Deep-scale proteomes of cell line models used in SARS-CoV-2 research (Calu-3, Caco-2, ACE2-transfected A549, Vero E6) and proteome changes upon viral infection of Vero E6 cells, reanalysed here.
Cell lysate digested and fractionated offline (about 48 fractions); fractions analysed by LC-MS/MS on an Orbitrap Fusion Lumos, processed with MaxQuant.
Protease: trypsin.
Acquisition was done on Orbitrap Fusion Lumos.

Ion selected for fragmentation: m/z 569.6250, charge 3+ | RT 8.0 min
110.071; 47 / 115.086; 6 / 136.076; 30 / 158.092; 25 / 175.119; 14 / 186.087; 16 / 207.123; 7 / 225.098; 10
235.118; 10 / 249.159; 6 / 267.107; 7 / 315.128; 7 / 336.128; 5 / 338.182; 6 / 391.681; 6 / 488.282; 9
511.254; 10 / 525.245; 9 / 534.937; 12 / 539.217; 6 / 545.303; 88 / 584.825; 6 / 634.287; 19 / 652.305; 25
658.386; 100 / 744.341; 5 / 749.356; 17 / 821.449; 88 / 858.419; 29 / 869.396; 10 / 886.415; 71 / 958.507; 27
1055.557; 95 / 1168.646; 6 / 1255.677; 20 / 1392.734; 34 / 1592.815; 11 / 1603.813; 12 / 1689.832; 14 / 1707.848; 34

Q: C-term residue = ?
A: The residue is arginine (R).

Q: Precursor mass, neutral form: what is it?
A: Result 1705.853 Da; calc: (m/z − 1.00728) × 3.

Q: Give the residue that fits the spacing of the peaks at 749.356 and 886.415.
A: gap=137.059; residue=histidine (H); residue mass=137.059

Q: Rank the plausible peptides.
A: {"NAEHSLPHYLGALER": "high"}

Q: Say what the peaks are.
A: 110.071 (immonium H); 136.076 (immonium Y); 158.092 (a2); 175.119 (y1); 186.087 (b2); 207.123 (int. PH-CO); 225.098 (int. HS); 235.118 (int. PH); 267.107 (int. EH); 315.128 (b3); 338.182 (int. HSL); 488.282 (y4); 525.245 (b9++); 539.217 (b5); 545.303 (y5); 584.825 (y10++); 634.287 (b6-H2O); 652.305 (b6); 658.386 (y6); 749.356 (b7); 821.449 (y7); 858.419 (a8); 869.396 (b8-NH3); 886.415 (b8); 958.507 (y8); 1055.557 (y9); 1168.646 (y10); 1255.677 (y11); 1392.734 (y12); 1592.815 (y14)